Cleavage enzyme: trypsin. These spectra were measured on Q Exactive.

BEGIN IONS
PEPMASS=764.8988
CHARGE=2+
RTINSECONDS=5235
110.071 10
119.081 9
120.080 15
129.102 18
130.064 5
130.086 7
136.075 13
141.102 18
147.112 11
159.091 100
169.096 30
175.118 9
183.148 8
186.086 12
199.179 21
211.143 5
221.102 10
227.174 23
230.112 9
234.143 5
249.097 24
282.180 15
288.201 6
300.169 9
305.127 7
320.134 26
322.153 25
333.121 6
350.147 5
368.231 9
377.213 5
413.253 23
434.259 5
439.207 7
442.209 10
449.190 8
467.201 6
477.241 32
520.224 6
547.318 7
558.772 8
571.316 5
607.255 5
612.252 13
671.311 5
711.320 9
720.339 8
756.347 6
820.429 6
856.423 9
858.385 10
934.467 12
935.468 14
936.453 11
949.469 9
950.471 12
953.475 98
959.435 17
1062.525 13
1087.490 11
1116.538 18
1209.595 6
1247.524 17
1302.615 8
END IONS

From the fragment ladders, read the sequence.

The precursor, m/z 764.8988 with charge state 2+, has neutral mass 1527.783 Da.

y ladder as read from the C-terminus, with water plus a proton (19.018) as the base:
y1 147.112: +128.094 = K
y2 234.143: +87.031 = S
y4 434.259: +200.116 = tentatively L/I + S, or T + V, order unknown
y5 571.316: +137.057 = H
y? 856.423: +285.107 = a gap (residues unknown)
y? 953.475: +97.052 = P
y? 1116.538: +163.063 = Y
y? 1302.615: +186.077 = W
Last y -> MH+ (whole peptide): 226.18 = possibly L/I + L/I

Take a proton (1.007) as the start and read the b series from the N-terminus:
b2 227.174: +226.167 = possibly L/I + L/I
b3 413.253: +186.079 = W

These singly charged ions give only part of the sequence: <226.167>WYP<285.107>H<200.116>SK.

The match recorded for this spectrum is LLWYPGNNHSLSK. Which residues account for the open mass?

226.167 Da is LL, whose residues add up to 226.168.
285.107 Da is GNN, whose residues add up to 285.107.
200.116 Da is SL, whose residues add up to 200.116.
Its calculated mass is 1527.783 Da, and the precursor gives 1527.783.

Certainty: high, 99%
Annotated peaks: 147.112 (y1+ +K), 234.143 (y2+ +S), 434.259 (y4+ +SL), 571.316 (y5+ +H), 856.423 (y8+ +GNN), 953.475 (y9+ +P), 477.241 (y9++), 1116.538 (y10+ +Y), 558.772 (y10++), 1302.615 (y11+ +W), 227.174 (b2+ +LL), 413.253 (b3+ +W), 129.102 (y1-H2O+), 130.086 (y1-NH3+), 935.468 (y9-H2O+), 936.453 (y9-NH3+), 199.179 (a2+), 300.169 (int(LW)), 322.153 (int(WY-CO)), 350.147 (int(WY)), 520.224 (int(PGNNH)), 607.255 (int(PGNNHS)), 110.071 (H immonium), 136.075 (Y immonium), 159.091 (W immonium)